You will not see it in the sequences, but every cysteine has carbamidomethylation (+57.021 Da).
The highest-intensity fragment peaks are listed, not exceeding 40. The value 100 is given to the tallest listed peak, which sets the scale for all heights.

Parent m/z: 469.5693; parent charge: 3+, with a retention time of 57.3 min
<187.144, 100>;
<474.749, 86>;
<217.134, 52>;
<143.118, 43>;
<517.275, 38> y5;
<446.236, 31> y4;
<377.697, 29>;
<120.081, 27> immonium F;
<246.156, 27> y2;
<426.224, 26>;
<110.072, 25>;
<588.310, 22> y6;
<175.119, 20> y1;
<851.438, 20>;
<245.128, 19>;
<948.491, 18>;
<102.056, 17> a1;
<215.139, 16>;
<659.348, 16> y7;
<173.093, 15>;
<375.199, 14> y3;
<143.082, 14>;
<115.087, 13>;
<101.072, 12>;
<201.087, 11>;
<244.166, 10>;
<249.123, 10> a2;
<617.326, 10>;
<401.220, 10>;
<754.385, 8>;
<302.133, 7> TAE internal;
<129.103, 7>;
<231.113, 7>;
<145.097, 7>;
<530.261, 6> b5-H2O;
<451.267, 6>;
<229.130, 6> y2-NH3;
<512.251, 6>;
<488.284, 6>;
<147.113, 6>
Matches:
1. EFGITAEAAAAEAR, 99%
Mods: none; Elemental formula: C60H95N17O22; Theoretical neutral mass: 1405.6838 Da; Precursor mass error: +1.6 ppm; Share of listed intensity explained: 29%; Bonds covered: 7 of 13; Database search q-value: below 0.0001; Protein match: Transketolase (Pden_1275, A1B1I6); Neutral mass: 1405.686 Da; Order not shown by the fragments: E1-E7
Another precursor seems to contribute: TLPFPPHEEIAR (3+), giving 215.14: b2 | 488.28: y4 | 617.33: y5 | 754.39: y6 | 851.44: y7 | 948.49: y8

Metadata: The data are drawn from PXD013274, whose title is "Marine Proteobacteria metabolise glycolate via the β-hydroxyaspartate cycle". Taxonomy: Paracoccus denitrificans PD1222. Peptides were generated by digestion with trypsin. Spectrometer: Q Exactive.